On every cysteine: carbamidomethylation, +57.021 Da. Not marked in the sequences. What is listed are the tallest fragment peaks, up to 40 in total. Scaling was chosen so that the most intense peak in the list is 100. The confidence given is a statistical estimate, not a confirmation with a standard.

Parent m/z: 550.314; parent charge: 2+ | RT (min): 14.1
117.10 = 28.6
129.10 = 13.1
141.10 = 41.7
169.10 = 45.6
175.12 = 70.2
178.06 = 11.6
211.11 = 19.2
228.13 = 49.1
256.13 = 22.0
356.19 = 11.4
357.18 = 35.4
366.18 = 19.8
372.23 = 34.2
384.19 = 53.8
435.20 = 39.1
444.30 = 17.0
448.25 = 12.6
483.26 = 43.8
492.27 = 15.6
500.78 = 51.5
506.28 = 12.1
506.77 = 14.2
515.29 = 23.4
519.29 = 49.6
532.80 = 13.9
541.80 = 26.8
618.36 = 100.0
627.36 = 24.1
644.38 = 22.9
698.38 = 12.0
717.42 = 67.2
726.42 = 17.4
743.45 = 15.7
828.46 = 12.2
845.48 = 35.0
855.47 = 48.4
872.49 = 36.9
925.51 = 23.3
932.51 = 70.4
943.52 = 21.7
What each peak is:
175.12: y1 +R
444.30: y3 +LR
644.38: y5 +AE
743.45: y6 +V
372.23: y6^2
872.49: y7 +E
500.78: y8^2 +Q
228.13: b2 +VQ
357.18: b3 +E
925.51: b8
627.36: y5-NH3
726.42: y6-NH3
855.47: y7-NH3
492.27: y8-NH3^2
211.11: b2-NH3
541.80: precursor-NH3^2
Peptide matches:
1. VQEVAELRR	99%
Mods: none
Elemental formula: C46H82N16O15
Backbone bonds with an ion: 6 of 8
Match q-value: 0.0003
Source protein: CAP-Gly domain-containing linker protein 1 (CLIP1, P30622)
Taxon: Homo sapiens
Measured neutral mass: 1098.613 Da

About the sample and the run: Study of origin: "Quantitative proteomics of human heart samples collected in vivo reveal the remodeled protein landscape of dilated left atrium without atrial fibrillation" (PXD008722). The sample was taken from Homo sapiens. The protease used was trypsin. Fragmentation by HCD; spectra measured on Q Exactive.